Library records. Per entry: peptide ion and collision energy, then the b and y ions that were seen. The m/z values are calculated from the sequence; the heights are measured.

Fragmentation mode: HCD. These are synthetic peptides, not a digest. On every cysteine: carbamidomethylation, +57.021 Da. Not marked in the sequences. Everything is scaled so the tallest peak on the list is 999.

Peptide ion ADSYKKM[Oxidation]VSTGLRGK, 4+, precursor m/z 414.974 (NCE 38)
147.113   110 y1
187.071   450 b2
204.134   120 y2
237.163   20 y4^2
265.674   110 y5^2
274.103   30 b3
316.198   190 y6^2
359.714   140 y7^2
360.235   120 y3
407.576   20 y11^3
409.248   40 y8^2
461.931   30 y12^3
473.319   160 y4
482.766   60 y9^2
490.941   40 y13^3
530.341   999 y5
546.813   140 y10^2
610.861   130 y11^2
631.389   899 y6
692.392   20 y12^2
718.421   849 y7
817.489   250 y8
964.524   50 y9
1092.619   20 y10

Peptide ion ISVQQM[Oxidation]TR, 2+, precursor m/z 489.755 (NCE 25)
175.119   60 y1
201.123   470 b2
276.167   100 y2
300.192   50 b3
340.163   290 y5^2
389.697   889 y6^2
423.202   190 y3
428.250   90 b4
433.213   330 y7^2
551.261   679 y4
556.309   30 b5
679.319   999 y5
703.344   30 b6
778.388   699 y6
865.420   839 y7

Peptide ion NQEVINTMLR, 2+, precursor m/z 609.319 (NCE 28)
175.119   80 y1
243.109   589 b2
288.203   60 y2
372.151   440 b3
419.243   60 y3
471.220   180 b4
520.291   120 y4
552.298   20 y9^2
584.304   40 b5
634.334   490 y5
747.418   859 y6
799.394   10 b7
846.487   689 y7
975.529   999 y8

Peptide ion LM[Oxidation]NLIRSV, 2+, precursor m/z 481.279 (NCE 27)
118.086   40 y1
205.118   30 y2
261.127   230 b2
361.219   170 y3
375.170   120 b3
379.223   50 b6^2
422.739   40 b7^2
424.737   140 y7^2
474.303   290 y4
488.254   80 b4
587.388   140 y5
601.338   20 b5
701.430   999 y6
757.439   30 b6
844.471   40 b7
848.466   160 y7

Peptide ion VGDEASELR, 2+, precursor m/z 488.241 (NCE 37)
157.097   280 b2
175.119   340 y1
272.124   230 b3
288.203   609 y2
417.246   90 y3
504.278   430 y4
575.315   699 y5
704.357   500 y6
801.362   20 b8
819.384   340 y7
876.406   999 y8

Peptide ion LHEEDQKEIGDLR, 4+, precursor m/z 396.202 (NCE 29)
144.605   10 y2^2
175.119   230 y1
202.119   30 y3^2
230.629   20 y4^2
251.150   310 b2
255.121   10 b4^2
288.203   999 y2
312.635   10 b5^2
380.193   110 b3
403.230   310 y3
415.740   30 y7^2
432.202   30 b11^3
440.712   20 b7^2
460.251   330 y4
505.233   240 b8^2
509.235   80 b4
537.283   10 y9^2
561.775   20 b9^2
573.336   40 y5
624.262   130 b5
702.378   40 y6
752.321   120 b6
880.416   20 b7

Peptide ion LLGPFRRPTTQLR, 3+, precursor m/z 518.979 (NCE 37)
175.119   999 y1
227.175   285 b2
288.203   107 y2
358.208   36 y6^2
416.262   71 y3
420.764   250 b7^2
436.259   107 y7^2
514.310   71 y8^2
517.309   107 y4
570.338   36 b10^2
618.357   71 y5
634.367   642 b11^2
636.370   107 y10^2
664.881   535 y11^2
690.909   250 b12^2
715.410   785 y6
721.423   178 y12^2